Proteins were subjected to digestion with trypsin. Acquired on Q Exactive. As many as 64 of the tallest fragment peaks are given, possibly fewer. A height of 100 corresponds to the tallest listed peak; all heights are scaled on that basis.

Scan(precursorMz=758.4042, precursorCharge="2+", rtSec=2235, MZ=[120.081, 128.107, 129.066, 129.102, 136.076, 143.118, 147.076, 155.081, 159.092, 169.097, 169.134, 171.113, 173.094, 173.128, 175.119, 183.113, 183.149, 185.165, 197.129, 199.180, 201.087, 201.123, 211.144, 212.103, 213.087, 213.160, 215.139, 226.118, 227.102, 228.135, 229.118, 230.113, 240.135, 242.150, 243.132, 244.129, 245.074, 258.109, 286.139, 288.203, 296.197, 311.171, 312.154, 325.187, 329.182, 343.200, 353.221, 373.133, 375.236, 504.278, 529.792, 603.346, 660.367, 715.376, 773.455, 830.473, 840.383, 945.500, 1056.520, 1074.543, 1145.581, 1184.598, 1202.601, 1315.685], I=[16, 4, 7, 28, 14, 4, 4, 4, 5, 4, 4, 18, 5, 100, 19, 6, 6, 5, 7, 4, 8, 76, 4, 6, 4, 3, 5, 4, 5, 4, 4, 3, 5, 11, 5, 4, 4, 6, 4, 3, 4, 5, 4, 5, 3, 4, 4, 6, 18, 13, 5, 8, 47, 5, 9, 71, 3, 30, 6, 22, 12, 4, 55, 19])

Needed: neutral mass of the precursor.
Result 1514.794 Da; calc: (m/z − 1.00728) × 2.

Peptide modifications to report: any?
The answer is no.

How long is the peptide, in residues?
Peptide length = 15 residues.

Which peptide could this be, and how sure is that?
TVIGAEDGLGVESLR (high)

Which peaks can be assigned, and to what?
int. GA 129.07
int. IG-CO 143.12
int. IG 171.11
int. AE-CO 173.09
a2 173.13
y1 175.12
b2-H2O 183.11
int. VI-CO 185.17
int. AE 201.09
b2 201.12
int. VI 213.16
int. GLG 228.14
int. VE 229.12
int. IGA 242.15
int. GAE 258.11
int. DGL 286.14
y2 288.20
b3-H2O 296.20
b4-H2O 353.22
int. GAED 373.13
y3 375.24
y4 504.28
y5 603.35
y6 660.37
y7 773.46
y8 830.47
y9 945.50
y10 1074.54
y11 1145.58
y12-H2O 1184.60
y12 1202.60
y13 1315.69

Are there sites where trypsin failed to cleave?
None.

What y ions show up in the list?
y1, y2, y3, y4, y5, y6, y7, y8, y9, y10, y11, y12 and y13.

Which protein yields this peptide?
Uncharacterized protein (CC77DRAFT_360136, A0A177DB50, Alternaria alternata), residues 1734 to 1748; the same sequence is also encoded elsewhere (other genes: 1).

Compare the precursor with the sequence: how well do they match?
Since the calculated m/z is 758.4043, the error works out to -0.1 ppm.